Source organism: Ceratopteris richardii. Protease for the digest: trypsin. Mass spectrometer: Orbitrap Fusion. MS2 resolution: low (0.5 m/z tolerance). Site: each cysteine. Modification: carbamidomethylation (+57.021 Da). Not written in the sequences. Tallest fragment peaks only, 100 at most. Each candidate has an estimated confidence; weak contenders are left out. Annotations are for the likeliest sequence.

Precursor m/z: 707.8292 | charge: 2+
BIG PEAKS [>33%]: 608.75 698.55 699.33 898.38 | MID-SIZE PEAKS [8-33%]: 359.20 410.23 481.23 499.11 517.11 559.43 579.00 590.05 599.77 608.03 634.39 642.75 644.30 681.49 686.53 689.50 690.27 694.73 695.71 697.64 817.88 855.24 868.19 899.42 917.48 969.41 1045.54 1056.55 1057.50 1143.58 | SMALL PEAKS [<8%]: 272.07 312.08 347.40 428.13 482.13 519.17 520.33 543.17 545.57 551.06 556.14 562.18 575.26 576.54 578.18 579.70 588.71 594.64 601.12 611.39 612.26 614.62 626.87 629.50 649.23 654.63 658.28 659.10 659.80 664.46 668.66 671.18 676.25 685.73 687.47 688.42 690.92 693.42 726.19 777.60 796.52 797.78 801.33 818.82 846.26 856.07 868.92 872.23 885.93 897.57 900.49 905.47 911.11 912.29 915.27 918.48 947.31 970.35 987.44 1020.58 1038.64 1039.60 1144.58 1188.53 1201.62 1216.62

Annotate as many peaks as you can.
801.33  y7
898.38  y8
969.41  y9
1056.55  y10
1143.58  y11
608.03  y12^2
272.07  b3
359.20  b4
517.11  b6
428.13  b5-H2O
499.11  b6-H2O
698.55  precursor-H2O^2
899.42  y8 M+1
970.35  y9 M+1
1057.50  y10 M+1
1144.58  y11 M+1

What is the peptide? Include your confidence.
SIASSAPGDFGDYK
Confidence: 0.99

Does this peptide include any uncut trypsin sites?
The peptide contains none.

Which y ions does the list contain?
y7, y8, y9, y10, y11 and y12.

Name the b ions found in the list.
b3, b4 and b6.